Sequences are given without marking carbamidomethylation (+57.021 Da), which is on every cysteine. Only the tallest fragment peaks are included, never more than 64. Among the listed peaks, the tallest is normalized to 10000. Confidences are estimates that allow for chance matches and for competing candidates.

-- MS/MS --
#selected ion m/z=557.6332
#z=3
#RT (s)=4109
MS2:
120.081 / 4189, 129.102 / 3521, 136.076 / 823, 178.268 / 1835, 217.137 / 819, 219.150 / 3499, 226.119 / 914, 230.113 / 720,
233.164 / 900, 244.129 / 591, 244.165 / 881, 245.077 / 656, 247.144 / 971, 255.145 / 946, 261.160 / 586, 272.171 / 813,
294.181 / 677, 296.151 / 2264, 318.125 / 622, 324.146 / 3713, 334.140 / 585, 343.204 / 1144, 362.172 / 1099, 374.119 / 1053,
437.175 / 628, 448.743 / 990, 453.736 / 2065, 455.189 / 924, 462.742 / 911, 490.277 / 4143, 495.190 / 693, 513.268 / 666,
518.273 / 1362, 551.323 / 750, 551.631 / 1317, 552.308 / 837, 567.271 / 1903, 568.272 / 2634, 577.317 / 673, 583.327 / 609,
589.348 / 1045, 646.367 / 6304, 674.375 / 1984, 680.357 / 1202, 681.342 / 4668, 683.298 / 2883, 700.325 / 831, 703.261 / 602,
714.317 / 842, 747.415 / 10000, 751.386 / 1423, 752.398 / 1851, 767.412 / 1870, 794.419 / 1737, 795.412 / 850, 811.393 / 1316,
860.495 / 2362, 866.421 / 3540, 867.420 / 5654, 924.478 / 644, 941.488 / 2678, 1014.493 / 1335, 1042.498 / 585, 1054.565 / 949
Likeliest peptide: HWMLDKLTGVFAPR
Probability correct: 0.99
Competing matches: none close
PTMs: none
Formula: C78H119N21O18S
Calculated mass: 1669.8763 Da
Error: +0.9 ppm
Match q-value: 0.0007
Precursor neutral mass: 1669.878 Da
What each peak is:
120.081 → imm(F)
219.150 → internal-VF-CO
244.129 → internal-DK
247.144 → internal-VF
255.145 → y2-NH3
272.171 → y2
296.151 → a2
318.125 → internal-WM
324.146 → b2
343.204 → y3
437.175 → b3-H2O
453.736 → b7-H2O++
455.189 → b3
462.742 → b7++
490.277 → y4
513.268 → b8++
551.631 → precursor-H2O+++
552.308 → y10++
568.272 → b4
589.348 → y5
646.367 → y6
674.375 → y12++
683.298 → b5
747.415 → y7
767.412 → y13++
811.393 → b6
860.495 → y8
924.478 → b7

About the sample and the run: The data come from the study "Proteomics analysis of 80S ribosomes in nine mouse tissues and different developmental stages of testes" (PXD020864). Sample from Mus musculus. The sample: material: kidney; time: adult; extract: 80S ribosome (monosome) proteins. Proteins were subjected to digestion with trypsin. Peptides were fragmented with HCD and the spectra were recorded on Orbitrap Fusion Lumos.